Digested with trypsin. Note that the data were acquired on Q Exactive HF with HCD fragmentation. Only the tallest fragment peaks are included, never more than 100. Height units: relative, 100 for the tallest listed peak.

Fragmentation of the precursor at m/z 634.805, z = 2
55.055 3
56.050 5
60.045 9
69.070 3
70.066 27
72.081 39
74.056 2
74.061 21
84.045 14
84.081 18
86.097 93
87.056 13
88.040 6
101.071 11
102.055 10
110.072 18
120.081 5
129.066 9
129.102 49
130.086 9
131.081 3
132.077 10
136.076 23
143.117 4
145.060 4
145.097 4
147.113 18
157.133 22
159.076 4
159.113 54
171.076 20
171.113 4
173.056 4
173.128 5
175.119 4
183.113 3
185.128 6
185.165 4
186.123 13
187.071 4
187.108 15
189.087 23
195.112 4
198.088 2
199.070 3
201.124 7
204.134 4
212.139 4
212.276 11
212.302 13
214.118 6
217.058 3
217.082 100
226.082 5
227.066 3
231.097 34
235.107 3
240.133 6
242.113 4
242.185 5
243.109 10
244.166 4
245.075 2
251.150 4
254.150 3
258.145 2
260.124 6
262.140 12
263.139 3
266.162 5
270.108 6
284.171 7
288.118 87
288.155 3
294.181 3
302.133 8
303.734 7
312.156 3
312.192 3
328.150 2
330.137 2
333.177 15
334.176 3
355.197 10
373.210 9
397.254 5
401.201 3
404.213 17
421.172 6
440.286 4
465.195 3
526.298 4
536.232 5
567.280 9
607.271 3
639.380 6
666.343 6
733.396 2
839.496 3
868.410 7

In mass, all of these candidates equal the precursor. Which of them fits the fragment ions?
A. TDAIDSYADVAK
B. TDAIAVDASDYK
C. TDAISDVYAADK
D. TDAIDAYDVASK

Option C.

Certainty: 99%
Matched peaks: 60.045 imm S | 72.081 imm V | 74.061 a1 | 84.081 imm K-17 | 86.097 imm L/I | 88.040 imm D | 129.102 y1-18 | 130.086 y1-17 | 136.076 imm Y | 147.113 y1 | 157.133 internal AI-28 | 159.076 internal DA-28 | 173.128 internal IS-28 | 183.113 internal IS-18 | 185.128 internal AI | 187.071 internal DA | 189.087 a2 | 199.070 b2-18 | 201.124 internal IS | 217.082 b2 | 235.107 internal YA | 260.124 a3 | 262.140 y2 | 263.139 internal VY | 270.108 b3-18 | 288.118 b3 | 302.133 internal SDV | 333.177 y3 | 334.176 internal VYA | 373.210 a4 | 401.201 b4 | 404.213 y4 | 421.172 internal YAAD | 465.195 internal SDVY | 567.280 y5 | 666.343 y6 | 868.410 y8